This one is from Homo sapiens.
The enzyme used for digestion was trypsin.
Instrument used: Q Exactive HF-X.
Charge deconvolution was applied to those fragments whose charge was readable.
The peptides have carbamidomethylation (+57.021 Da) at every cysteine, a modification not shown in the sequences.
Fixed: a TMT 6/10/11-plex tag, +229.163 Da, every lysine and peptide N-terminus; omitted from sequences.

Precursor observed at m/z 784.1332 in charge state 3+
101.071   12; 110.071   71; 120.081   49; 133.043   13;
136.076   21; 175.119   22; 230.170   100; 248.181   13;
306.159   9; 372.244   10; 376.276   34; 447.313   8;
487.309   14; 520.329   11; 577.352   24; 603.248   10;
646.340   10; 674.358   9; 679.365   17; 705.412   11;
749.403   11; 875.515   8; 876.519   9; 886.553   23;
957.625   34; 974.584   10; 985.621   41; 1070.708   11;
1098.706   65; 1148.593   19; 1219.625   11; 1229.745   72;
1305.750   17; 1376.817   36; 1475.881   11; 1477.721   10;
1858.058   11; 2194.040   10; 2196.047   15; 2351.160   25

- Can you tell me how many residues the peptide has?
  Length: 16 residues.

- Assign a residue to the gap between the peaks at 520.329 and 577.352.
  They sit 57.023 apart, and that matches glycine (G) (residue mass 57.021).

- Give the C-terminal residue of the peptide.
  Lysine, written K.

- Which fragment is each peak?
  - Q immonium, 101.071
- F immonium, 120.081
- whole tag, 230.170
- y1, 376.276
- y3, 520.329
- y4, 577.352
- y5, 705.412
- y7, 875.515
- y7 isotope, 876.519
- b4, 886.553
- a5, 957.625
- y8, 974.584
- b5, 985.621
- a6, 1070.708
- b6, 1098.706
- b7, 1229.745
- b8, 1376.817
- b9, 1475.881

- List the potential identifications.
  1) GKQNVIMFVGLQGSGK (confident)

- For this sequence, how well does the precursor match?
  Against the calculated m/z of 784.1343, the error is -1.4 ppm.